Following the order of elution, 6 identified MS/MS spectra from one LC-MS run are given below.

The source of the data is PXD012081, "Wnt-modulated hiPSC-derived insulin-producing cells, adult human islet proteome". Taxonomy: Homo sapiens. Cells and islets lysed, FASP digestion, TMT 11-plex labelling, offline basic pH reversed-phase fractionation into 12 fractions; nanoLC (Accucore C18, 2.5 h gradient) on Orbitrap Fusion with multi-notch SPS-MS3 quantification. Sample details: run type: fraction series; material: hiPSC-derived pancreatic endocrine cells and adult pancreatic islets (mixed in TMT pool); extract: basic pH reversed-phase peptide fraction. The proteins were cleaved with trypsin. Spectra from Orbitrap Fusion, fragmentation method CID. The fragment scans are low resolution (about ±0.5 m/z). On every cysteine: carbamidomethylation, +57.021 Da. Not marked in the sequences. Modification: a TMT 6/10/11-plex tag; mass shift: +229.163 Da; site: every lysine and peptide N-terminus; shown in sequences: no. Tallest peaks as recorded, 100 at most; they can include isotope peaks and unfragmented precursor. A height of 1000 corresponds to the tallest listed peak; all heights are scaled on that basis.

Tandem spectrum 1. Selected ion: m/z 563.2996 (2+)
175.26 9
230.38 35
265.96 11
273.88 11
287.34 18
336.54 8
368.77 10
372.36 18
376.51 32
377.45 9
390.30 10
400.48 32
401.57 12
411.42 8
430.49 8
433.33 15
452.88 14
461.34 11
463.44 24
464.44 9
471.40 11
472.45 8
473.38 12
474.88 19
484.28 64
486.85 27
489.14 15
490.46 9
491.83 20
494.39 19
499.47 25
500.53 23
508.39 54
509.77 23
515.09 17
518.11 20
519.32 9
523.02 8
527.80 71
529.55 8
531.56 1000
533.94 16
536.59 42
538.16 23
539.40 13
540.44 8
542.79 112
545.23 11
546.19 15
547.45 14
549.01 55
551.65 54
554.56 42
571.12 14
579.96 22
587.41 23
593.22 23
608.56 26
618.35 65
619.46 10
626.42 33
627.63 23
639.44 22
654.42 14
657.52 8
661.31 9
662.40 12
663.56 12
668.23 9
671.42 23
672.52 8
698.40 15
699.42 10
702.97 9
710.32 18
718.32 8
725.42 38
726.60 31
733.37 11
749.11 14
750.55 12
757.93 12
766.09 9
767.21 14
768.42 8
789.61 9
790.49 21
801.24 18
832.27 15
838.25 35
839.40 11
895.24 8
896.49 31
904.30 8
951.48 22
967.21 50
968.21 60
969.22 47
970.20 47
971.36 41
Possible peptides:
- YDMAQLR (confidence 90%)
Mass error: -0.4 ppm; Matched intensity: 7%; Cleavages seen: 4 of 6; Residues the ladder does not order: Y1-D2, A4-Q5
Fragment matches: y5 = 618.35 | b2 +YD = 508.39 | b3 +M = 639.44 | b5 +AQ = 838.25 | b6 +L = 951.48 | y5 M+1 = 619.46 | b5 M+1 = 839.40

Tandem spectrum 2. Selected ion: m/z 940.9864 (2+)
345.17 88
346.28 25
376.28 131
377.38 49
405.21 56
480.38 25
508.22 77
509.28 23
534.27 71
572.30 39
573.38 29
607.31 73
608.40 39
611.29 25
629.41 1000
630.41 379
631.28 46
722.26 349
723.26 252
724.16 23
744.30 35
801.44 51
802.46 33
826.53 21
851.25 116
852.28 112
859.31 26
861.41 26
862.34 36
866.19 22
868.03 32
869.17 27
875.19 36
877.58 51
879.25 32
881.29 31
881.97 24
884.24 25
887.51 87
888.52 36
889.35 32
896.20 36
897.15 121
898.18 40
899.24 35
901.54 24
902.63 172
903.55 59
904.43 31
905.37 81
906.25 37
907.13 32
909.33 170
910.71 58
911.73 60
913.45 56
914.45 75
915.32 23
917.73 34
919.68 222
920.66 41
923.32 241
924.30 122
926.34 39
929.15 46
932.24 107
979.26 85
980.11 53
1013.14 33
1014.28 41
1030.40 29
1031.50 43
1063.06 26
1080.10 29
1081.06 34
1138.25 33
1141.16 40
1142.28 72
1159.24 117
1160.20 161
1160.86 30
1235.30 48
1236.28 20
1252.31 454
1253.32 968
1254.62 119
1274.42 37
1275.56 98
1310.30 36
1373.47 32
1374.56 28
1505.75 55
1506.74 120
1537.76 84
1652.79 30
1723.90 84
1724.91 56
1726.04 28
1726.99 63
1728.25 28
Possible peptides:
- DYVDEQTGDGPVK (confidence 99%)
Mass error: +0.7 ppm; Matched intensity: 40%; Cleavages seen: 11 of 12; Source protein: Syndetin (VPS50, Q96JG6); Residues the ladder does not order: P11-V12
Fragment matches: y1 +K = 376.28 | y3 +PV = 572.30 | y4 +G = 629.41 | y5 +D = 744.30 | y6 +G = 801.44 | y7 +T = 902.63 | y8 +Q = 1030.40 | y9 +E = 1159.24 | y10 +D = 1274.42 | b1 +D = 345.17 | b2 +Y = 508.22 | b3 +V = 607.31 | b4 +D = 722.26 | b5 +E = 851.25 | b6 +Q = 979.26 | b9 +TGD = 1252.31 | b12 +GPV = 1505.75 | y4-H2O = 611.29 | p-H2O^2 = 932.24 | b2 M+1 = 509.28 | y4 M+1 = 630.41 | y6 M+1 = 802.46 | y7 M+1 = 903.55 | b6 M+1 = 980.11

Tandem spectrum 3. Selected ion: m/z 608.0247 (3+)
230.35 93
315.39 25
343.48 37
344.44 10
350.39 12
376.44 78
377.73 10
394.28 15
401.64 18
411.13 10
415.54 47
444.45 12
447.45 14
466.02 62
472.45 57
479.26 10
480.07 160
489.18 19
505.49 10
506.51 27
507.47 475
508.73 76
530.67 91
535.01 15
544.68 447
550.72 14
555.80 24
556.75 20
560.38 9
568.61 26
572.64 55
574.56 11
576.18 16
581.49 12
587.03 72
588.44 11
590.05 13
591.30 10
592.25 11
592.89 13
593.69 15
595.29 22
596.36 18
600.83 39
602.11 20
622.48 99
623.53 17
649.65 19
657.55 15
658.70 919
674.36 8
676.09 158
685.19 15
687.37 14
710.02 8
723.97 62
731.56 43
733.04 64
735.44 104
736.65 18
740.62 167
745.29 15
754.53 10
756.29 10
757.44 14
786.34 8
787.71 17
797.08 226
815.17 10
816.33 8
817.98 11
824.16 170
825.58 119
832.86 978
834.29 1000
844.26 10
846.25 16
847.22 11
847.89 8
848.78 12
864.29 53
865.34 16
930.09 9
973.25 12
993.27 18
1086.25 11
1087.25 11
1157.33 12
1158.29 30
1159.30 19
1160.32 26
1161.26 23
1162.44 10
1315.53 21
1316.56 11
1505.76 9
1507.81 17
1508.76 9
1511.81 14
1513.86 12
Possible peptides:
- IEKEELDMK (confidence 99%)
Mass error: -0.2 ppm; Matched intensity: 42%; Cleavages seen: 8 of 8; Source protein: NudC domain-containing protein 1 (NUDCD1, Q96RS6); Residues the ladder does not order: none
Fragment matches: y1 +K = 376.44 | y2 +M = 507.47 | y3 +D = 622.48 | y4 +L = 735.44 | y7^2 +KEE = 676.09 | y8^2 +E = 740.62 | b1 +I = 343.48 | b2 +E = 472.45 | b3^2 +K = 415.54 | b4^2 +E = 480.07 | b5^2 +E = 544.68 | b7^2 +LD = 658.70 | b8^2 +M = 723.97 | y8-H2O^2 = 731.56 | a1 = 315.39 | p-H2O^3 = 602.11 | y3 M+1 = 623.53

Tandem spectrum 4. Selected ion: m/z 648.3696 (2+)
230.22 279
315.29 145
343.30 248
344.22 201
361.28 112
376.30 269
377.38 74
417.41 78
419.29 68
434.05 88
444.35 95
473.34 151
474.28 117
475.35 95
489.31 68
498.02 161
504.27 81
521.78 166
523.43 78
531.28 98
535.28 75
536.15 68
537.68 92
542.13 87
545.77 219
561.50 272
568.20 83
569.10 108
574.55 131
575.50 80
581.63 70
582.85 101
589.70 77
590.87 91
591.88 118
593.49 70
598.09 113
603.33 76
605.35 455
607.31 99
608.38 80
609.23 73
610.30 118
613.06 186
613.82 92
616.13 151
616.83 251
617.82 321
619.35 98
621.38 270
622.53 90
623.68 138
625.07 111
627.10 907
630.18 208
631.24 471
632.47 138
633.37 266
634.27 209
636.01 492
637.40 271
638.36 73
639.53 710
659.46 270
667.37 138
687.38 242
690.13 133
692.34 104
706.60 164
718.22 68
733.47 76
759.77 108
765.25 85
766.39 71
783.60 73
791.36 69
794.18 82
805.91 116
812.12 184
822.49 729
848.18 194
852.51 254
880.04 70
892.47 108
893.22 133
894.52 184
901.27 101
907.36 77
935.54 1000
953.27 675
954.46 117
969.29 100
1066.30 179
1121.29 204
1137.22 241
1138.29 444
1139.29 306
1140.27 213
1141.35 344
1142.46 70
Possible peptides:
- LTSQYIWR (confidence 99%)
Mass error: +0.8 ppm; Matched intensity: 22%; Cleavages seen: 6 of 7; Source protein: BLOC-2 complex member HPS3 (HPS3, Q969F9); Residues the ladder does not order: W7-R8
Fragment matches: y2 +WR = 361.28 | y3 +I = 474.28 | y4 +Y = 637.40 | y6 +SQ = 852.51 | b1 +L = 343.30 | b2 +T = 444.35 | b3 +S = 531.28 | b4 +Q = 659.46 | b5 +Y = 822.49 | b6 +I = 935.54 | a1 = 315.29 | p-H2O^2 = 639.53 | y4 M+1 = 638.36

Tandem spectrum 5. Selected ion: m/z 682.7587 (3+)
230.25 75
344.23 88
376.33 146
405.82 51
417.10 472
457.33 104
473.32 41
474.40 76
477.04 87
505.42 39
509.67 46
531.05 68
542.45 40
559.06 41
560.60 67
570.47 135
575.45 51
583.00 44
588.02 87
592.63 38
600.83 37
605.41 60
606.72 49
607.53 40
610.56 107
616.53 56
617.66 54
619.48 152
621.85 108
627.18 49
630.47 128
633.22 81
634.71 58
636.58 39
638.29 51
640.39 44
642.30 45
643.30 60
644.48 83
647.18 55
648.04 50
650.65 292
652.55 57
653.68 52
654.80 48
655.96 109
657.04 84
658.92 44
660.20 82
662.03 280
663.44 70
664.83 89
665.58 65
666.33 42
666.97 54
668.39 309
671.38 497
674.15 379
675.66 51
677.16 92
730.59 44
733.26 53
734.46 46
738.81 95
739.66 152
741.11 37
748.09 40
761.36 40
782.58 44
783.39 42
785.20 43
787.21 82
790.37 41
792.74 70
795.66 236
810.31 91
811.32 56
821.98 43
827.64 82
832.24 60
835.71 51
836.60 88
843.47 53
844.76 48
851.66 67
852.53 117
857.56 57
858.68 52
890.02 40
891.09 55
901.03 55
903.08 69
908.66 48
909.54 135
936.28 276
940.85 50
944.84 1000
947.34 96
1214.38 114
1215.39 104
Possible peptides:
- NILTSNNIDVKK (confidence 99%)
Mass error: +4.4 ppm; Matched intensity: 20%; Cleavages seen: 7 of 11; Source protein: Apolipoprotein D (APOD, P05090); Residues the ladder does not order: S5-N6, N7-D9, V10-K11
Fragment matches: y1 +K = 376.33 | y3^2 +VK = 417.10 | y6^2 +NID = 588.02 | y9^2 +TSN = 738.81 | y10^2 +L = 795.66 | y11^2 +I = 852.53 | b1 +N = 344.23 | b2 +I = 457.33 | b3 +L = 570.47 | b4 +T = 671.38

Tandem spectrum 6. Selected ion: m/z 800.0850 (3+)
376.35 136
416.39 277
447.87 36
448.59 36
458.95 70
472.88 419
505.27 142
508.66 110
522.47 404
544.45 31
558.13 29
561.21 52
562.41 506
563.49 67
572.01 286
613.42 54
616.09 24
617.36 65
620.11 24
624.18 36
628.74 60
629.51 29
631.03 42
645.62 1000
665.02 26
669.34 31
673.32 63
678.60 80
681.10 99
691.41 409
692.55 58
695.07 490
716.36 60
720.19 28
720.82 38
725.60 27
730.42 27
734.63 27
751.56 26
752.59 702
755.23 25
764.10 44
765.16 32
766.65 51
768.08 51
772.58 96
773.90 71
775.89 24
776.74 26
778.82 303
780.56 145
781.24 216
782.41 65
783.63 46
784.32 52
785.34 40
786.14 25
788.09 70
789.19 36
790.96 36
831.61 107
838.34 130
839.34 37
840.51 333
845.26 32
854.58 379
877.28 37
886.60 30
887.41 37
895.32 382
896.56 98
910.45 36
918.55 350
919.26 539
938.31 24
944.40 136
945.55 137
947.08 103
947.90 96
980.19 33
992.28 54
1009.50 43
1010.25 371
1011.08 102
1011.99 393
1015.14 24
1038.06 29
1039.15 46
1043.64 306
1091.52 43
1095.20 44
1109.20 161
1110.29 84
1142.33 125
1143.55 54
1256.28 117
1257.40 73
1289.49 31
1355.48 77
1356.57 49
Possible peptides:
- YSHVDLVVM(ox)VDGFEGEK (confidence 99%)
Mass error: +1.7 ppm; Matched intensity: 65%; Cleavages seen: 14 of 16; Source protein: Serine--tRNA ligase, cytoplasmic (SARS1, P49591); Residues the ladder does not order: Y1-H3
Fragment matches: y1 +K = 376.35 | y2 +E = 505.27 | y3 +G = 562.41 | y4 +E = 691.41 | y5 +F = 838.34 | y6 +G = 895.32 | y7 +D = 1010.25 | y9^2 +M(ox)V = 628.74 | y10 +V = 1355.48 | b3 +YSH = 617.36 | b4 +V = 716.36 | b5 +D = 831.61 | b5^2 = 416.39 | b6 +L = 944.40 | b6^2 = 472.88 | b7 +V = 1043.64 | b7^2 = 522.47 | b8^2 +V = 572.01 | b9 +M(ox) = 1289.49 | b9^2 = 645.62 | b10^2 +V = 695.07 | b11^2 +D = 752.59 | b12^2 +G = 781.24 | b13^2 +F = 854.58 | b14^2 +E = 919.26 | b16^2 +GE = 1011.99 | y4-H2O = 673.32 | y3 M+1 = 563.49 | y4 M+1 = 692.55 | y5 M+1 = 839.34 | y7 M+1 = 1011.08 | y10 M+1 = 1356.57